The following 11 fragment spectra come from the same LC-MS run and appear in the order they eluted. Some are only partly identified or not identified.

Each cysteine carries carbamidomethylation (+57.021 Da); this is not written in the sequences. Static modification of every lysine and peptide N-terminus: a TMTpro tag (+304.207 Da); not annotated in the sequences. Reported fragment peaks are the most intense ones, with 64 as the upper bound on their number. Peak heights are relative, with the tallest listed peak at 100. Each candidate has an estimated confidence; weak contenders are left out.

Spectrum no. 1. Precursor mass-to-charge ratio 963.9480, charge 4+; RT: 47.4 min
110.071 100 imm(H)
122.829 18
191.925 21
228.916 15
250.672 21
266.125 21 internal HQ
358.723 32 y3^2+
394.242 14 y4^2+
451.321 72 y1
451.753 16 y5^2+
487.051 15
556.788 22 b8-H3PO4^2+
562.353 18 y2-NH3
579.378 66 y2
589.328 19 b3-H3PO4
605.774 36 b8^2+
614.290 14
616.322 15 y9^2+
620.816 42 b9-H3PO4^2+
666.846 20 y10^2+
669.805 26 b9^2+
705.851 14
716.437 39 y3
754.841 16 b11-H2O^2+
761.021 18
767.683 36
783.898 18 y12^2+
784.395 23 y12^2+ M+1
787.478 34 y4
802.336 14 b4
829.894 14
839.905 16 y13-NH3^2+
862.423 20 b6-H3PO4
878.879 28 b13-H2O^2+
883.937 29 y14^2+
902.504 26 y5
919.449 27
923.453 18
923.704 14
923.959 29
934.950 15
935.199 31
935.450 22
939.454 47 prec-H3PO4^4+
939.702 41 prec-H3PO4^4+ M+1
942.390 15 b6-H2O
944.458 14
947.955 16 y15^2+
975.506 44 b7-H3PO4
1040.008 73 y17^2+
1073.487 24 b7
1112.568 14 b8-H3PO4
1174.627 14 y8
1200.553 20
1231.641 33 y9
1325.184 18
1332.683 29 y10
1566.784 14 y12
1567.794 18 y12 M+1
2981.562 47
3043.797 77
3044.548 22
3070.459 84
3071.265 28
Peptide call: T(ph)NSDSALHQSTM(ox)TPSQAESFTGGSQDAHQK
Probability correct: 0.65
Other candidates: TNS(ph)DSALHQSTM(ox)TPSQAESFTGGSQDAHQK, probability 0.30
Same sequence; the site is what is uncertain.
Species: Mus musculus | Precursor neutral mass: 3851.763 Da

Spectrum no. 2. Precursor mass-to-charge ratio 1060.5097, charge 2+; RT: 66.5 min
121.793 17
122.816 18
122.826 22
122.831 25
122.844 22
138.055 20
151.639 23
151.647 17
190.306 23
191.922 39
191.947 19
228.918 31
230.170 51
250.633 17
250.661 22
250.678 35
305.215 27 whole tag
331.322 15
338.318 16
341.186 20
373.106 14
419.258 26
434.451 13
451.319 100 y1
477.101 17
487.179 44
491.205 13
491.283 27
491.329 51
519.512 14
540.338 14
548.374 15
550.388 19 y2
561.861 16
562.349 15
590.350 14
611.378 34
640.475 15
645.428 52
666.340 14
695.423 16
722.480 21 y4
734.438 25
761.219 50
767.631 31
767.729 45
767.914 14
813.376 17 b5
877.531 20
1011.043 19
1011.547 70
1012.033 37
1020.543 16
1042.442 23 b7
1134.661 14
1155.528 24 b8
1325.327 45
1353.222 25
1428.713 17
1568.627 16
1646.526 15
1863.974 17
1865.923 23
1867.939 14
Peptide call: SSSSCNDLY(ph)ATVK
Probability correct: 0.85
Other candidates: SSSSCNDLYAT(ph)VK, probability 0.15
Same sequence; the site is what is uncertain.
Elemental formula: C74[13C]14H145N18[15N]4O33PS | Precursor error: -5.0 ppm | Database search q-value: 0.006 | Species: Mus musculus | Precursor neutral mass: 2119.005 Da | Order taken from the database: S1-C5, N6-D7, A10-T11

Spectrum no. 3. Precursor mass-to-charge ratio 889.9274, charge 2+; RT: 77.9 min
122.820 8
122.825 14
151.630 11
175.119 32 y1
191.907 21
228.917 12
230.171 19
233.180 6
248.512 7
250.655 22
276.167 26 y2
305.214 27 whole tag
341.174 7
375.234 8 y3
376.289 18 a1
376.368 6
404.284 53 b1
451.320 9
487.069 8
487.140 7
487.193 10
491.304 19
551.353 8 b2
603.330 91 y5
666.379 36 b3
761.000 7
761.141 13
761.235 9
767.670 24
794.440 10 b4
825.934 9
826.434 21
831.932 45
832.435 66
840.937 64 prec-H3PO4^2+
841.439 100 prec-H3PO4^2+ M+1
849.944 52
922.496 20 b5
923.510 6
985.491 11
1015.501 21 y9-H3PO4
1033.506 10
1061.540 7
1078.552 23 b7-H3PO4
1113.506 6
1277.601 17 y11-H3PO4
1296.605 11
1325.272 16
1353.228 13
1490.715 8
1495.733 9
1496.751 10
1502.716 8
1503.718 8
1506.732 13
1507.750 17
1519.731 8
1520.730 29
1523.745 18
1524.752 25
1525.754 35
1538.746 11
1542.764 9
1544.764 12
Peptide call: VFDQQSS(ph)PMVTR
Probability correct: 0.85
Other candidates: VFDQQS(ph)SPMVTR, probability 0.10
Same sequence; the site is what is uncertain.
Elemental formula: C67[13C]7H121N18[15N]2O26PS | Precursor error: +0.4 ppm | Species: Mus musculus | Precursor neutral mass: 1777.840 Da | Order taken from the database: S6-S7, P8-M9

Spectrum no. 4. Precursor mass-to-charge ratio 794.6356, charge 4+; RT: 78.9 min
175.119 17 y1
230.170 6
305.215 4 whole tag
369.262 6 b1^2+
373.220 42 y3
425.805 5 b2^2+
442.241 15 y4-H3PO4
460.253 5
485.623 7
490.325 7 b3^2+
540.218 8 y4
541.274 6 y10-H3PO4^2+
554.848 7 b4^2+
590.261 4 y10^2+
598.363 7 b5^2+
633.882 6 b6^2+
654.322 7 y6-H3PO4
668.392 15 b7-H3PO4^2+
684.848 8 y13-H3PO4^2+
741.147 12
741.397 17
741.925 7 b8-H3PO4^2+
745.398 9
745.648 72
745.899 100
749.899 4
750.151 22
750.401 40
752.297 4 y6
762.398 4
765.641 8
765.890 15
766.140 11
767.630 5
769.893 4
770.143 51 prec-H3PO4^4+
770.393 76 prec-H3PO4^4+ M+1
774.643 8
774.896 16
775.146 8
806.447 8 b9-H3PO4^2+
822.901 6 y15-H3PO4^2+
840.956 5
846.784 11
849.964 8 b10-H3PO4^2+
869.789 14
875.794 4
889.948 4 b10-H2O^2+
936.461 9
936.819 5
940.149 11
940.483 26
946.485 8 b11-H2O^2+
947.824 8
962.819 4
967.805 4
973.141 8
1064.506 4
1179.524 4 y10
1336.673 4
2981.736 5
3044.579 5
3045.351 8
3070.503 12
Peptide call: KLEESAS(ph)FESLSPSSRPDS(ph)PTR
Probability correct: 0.98
Elemental formula: C117[13C]14H215N31[15N]4O51P2 | Precursor error: +0.0 ppm | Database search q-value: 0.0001 | Species: Mus musculus | Precursor neutral mass: 3174.513 Da | Order taken from the database: S7-S12, P13-R16, P17-D18, P20-T21

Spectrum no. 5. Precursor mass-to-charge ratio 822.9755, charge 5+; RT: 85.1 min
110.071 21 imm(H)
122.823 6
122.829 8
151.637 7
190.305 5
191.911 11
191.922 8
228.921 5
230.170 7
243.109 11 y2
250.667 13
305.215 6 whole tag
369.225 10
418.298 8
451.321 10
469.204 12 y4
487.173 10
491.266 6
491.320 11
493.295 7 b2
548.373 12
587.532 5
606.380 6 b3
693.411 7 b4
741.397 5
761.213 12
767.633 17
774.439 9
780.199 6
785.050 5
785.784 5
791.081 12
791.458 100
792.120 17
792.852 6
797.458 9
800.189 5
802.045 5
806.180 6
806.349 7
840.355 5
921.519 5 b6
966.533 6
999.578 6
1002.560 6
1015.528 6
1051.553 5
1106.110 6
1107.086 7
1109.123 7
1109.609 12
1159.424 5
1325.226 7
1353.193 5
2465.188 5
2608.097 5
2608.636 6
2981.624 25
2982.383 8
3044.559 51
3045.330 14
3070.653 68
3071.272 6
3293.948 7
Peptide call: TSLSLDAPHPSSPNSDNVGQLHIMDY(ph)NETHPEHS
Probability correct: 0.40
Other candidates: TSLSLDAPHPSS(ph)PNSDNVGQLHIMDYNETHPEHS, probability 0.10
Same sequence; the site is what is uncertain.
Precursor neutral mass: 4109.841 Da

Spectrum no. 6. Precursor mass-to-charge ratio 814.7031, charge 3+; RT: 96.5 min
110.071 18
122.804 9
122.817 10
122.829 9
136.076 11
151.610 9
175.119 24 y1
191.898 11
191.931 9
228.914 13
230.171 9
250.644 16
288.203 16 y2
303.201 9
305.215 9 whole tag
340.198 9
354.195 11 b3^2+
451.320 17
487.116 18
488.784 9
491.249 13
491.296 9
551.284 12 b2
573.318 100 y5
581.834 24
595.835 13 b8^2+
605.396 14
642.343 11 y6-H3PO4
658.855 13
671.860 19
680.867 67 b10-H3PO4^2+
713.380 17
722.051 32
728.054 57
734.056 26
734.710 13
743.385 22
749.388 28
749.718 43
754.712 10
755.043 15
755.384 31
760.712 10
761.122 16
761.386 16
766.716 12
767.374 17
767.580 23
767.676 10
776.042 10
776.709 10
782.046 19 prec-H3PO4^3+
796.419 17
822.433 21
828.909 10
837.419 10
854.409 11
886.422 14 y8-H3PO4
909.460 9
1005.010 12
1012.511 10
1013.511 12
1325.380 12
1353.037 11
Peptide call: MDRPSISVTS(ph)PM(ox)S(ph)PGMLR
Probability correct: 0.85
Elemental formula: C89[13C]7H167N25[15N]2O36P2S3 | Precursor error: -0.2 ppm | Species: Mus musculus | Precursor neutral mass: 2441.087 Da | Order taken from the database: M1-D2, P4-V8, T9-S13, P14-M16

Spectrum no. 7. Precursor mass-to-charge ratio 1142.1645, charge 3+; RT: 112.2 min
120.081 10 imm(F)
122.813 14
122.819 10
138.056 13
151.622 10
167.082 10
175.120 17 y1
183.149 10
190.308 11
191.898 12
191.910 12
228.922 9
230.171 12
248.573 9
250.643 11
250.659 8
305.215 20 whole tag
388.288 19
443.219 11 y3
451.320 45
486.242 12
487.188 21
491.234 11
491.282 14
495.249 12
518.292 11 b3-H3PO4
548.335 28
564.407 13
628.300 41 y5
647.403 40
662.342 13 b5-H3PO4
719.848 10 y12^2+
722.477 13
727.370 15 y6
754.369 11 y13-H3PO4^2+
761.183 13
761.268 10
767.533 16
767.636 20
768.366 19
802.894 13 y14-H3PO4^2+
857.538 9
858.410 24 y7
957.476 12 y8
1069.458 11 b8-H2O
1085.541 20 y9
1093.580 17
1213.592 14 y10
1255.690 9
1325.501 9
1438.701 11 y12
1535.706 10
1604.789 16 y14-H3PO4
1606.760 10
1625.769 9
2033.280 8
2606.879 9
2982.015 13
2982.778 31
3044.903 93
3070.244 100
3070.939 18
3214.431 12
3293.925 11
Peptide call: S(ph)GSSGPETFNVGSMPS(ph)PQQQVMVGQMHR
Probability correct: 0.35
Other candidates: SGS(ph)SGPETFNVGSMPS(ph)PQQQVMVGQMHR, probability 0.30; SGSS(ph)GPETFNVGSMPS(ph)PQQQVMVGQMHR, probability 0.25
Same sequence; the site is what is uncertain.
Species: Mus musculus | Precursor neutral mass: 3423.472 Da

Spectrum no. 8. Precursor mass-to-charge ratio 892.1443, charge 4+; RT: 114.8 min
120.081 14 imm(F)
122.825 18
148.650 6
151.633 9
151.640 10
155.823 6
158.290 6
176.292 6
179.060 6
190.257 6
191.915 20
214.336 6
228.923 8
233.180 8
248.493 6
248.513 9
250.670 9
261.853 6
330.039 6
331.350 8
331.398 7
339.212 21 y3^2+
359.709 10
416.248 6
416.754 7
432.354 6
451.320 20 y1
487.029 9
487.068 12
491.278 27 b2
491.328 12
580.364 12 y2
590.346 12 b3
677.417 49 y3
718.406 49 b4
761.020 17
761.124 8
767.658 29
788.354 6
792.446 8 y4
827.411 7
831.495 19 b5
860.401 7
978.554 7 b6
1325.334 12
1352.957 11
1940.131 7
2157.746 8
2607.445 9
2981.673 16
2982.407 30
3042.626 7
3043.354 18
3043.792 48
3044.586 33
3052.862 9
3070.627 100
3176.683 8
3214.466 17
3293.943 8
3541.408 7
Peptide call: ADVQLFM(ox)ADDAYS(ph)HHS(ph)GVDYADPEK
Probability correct: 0.25
Other candidates: ADVQLFM(ox)ADDAYSHHS(ph)GVDY(ph)ADPEK, probability 0.20; ADVQLFM(ox)ADDAYS(ph)HHSGVDY(ph)ADPEK, probability 0.15; ADVQLFM(ox)ADDAY(ph)SHHSGVDY(ph)ADPEK, probability 0.10
Same sequence; the site is what is uncertain.
Precursor neutral mass: 3564.548 Da

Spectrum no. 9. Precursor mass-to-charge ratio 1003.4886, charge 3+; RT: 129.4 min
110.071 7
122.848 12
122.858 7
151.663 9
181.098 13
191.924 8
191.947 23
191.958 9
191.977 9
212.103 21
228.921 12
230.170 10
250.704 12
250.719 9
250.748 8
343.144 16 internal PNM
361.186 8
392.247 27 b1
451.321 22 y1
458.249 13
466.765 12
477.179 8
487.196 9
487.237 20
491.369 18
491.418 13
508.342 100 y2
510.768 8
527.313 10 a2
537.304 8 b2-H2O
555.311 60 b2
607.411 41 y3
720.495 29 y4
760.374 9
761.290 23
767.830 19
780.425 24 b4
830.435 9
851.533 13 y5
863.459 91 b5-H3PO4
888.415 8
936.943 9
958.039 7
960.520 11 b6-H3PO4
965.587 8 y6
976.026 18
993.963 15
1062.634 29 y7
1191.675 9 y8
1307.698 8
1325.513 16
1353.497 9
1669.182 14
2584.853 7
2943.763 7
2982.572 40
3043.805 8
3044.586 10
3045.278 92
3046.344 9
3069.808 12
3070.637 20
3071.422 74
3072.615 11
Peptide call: SYPQT(ph)PPPS(ph)PSVDEPNMLVGK
Probability correct: 0.80
Other candidates: SYPQT(ph)PPPSPS(ph)VDEPNMLVGK, probability 0.15
Same sequence; the site is what is uncertain.
Species: Mus musculus | Precursor neutral mass: 3007.444 Da

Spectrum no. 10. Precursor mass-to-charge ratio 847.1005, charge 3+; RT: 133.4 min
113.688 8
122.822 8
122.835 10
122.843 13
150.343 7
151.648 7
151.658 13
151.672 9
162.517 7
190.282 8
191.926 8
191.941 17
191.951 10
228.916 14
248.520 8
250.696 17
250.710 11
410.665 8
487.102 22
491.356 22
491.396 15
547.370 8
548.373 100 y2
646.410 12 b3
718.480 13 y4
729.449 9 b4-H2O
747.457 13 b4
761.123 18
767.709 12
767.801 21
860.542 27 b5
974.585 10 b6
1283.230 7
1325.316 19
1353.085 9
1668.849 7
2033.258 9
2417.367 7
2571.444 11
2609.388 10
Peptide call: IVETINSDS(ph)DSEFGIPK
Probability correct: 0.35
Other candidates: IVETINSDSDS(ph)EFGIPK, probability 0.30; IVETINS(ph)DSDSEFGIPK, probability 0.25
Same sequence; the site is what is uncertain.
Species: Mus musculus | Precursor neutral mass: 2538.280 Da

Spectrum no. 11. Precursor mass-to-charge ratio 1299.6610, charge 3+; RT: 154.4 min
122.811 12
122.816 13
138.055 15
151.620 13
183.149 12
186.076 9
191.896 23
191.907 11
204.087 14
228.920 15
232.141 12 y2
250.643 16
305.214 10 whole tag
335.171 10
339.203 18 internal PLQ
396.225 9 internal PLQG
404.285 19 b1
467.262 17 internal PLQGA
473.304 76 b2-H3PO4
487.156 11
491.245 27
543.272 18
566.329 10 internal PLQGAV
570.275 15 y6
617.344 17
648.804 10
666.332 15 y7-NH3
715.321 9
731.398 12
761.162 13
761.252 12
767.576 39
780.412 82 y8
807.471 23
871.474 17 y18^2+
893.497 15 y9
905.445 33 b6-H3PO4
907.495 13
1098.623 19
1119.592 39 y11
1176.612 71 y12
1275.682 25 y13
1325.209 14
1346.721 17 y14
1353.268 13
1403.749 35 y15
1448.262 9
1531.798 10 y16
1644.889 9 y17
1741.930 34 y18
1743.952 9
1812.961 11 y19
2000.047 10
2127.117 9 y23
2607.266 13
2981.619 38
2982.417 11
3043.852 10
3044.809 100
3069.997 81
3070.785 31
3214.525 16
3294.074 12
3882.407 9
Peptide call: VS(ph)PPAS(ph)PTLDVELGAGEAPLQGAVGPELPLGGSHGR
Probability correct: 0.90
Elemental formula: C158[13C]7H269N43[15N]2O59P2 | Precursor error: +13.6 ppm | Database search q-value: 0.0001 | Species: Mus musculus | Precursor neutral mass: 3895.961 Da | Order taken from the database: S2-L13, G14-E17, P26-E27, P29-L30, G31-H34, G35-R36

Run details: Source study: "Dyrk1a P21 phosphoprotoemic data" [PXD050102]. The sample was sourced from Mus musculus. Recorded for this sample: material: whole brain; time: postnatal day 21; extract: phosphopeptide immunoaffinity enrichment. The digesting enzyme was trypsin. Acquired on Orbitrap Fusion with HCD.